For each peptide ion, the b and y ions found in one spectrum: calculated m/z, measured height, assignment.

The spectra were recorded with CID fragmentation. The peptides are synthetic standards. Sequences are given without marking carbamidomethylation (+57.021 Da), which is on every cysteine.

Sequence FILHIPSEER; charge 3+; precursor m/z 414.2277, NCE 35
```text
    261.160(16) [b2]
    304.162(4) [y2]
    309.148(49) [y5++]
    312.697(8) [b5++]
    361.223(1) [b6++]
    365.690(6) [y6++]
    404.739(2) [b7++]
    433.204(2) [y3]
    434.220(3) [y7++]
    469.261(2) [b8++]
    490.762(100) [y8++]
    511.303(16) [b4]
    520.236(5) [y4]
    547.304(11) [y9++]
    617.289(28) [y5]
    624.387(15) [b5]
    730.373(5) [y6]
```

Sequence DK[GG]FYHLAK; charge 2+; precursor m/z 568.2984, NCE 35
```text
    218.150(12) [y2]
    331.234(21) [y3]
    358.172(17) [b2]
    389.716(3) [y6++]
    403.185(1) [b5++]
    459.727(4) [b6++]
    468.293(33) [y4]
    495.246(8) [b7++]
    505.241(20) [b3]
    510.785(69) [y7++]
    631.356(42) [y5]
    668.304(12) [b4]
    778.425(100) [y6]
    805.363(18) [b5]
    918.447(25) [b6]
    989.484(39) [b7]
```

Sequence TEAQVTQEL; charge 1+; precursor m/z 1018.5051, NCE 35
```text
    302.135(1) [b3]
    389.203(2) [y3]
    430.193(7) [b4]
    490.251(9) [y4]
    529.262(31) [b5]
    589.319(11) [y5]
    630.309(18) [b6]
    717.378(9) [y6]
    758.368(36) [b7]
    788.415(18) [y7]
    887.411(100) [b8]
```

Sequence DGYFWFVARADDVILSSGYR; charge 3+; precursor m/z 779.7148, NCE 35
```text
    285.138(1) [y5++]
    336.119(5) [b3]
    338.182(9) [y2]
    341.680(5) [y6++]
    395.204(37) [y3]
    398.222(4) [y7++]
    447.756(3) [y8++]
    482.236(49) [y4]
    483.187(16) [b4]
    505.269(1) [y9++]
    562.783(3) [y10++]
    569.268(99) [y5]
    571.775(21) [b9++]
    598.301(7) [y11++]
    607.293(6) [b10++]
    664.807(25) [b11++]
    669.267(15) [b5]
    676.352(21) [y12++]
    682.352(83) [y6]
    711.870(15) [y13++]
    722.320(43) [b12++]
    761.405(83) [y14++]
    771.854(23) [b13++]
    795.436(49) [y7]
    816.335(8) [b6]
    828.396(100) [b14++]
    834.939(25) [y15++]
    884.938(100) [b15++]
    894.504(12) [y8]
    915.404(11) [b7]
    928.454(73) [b16++]
    971.970(15) [b17++]
    986.441(12) [b8]
    1000.481(10) [b18++]
    1001.513(36) [y17++]
    1009.531(7) [y9]
    1082.013(16) [b19++]
    1083.044(9) [y18++]
    1111.555(6) [y19++]
    1124.558(5) [y10]
    1142.542(7) [b9]
    1195.595(6) [y11]
    1213.579(4) [b10]
    1328.606(4) [b11]
    1443.633(6) [b12]
    1542.701(5) [b13]
    1655.785(2) [b14]
```

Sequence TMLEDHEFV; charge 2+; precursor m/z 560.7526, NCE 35
```text
    233.095(31) [b2]
    265.155(5) [y2]
    266.132(29) [y4++]
    346.180(8) [b3]
    394.197(2) [y3]
    428.679(3) [b7++]
    444.709(14) [y7++]
    475.222(9) [b4]
    502.213(48) [b8++]
    510.229(8) [y8++]
    531.256(8) [y4]
    590.249(2) [b5]
    646.283(10) [y5]
    727.308(2) [b6]
    775.326(28) [y6]
    856.351(9) [b7]
    888.410(100) [y7]
    1003.419(31) [b8]
```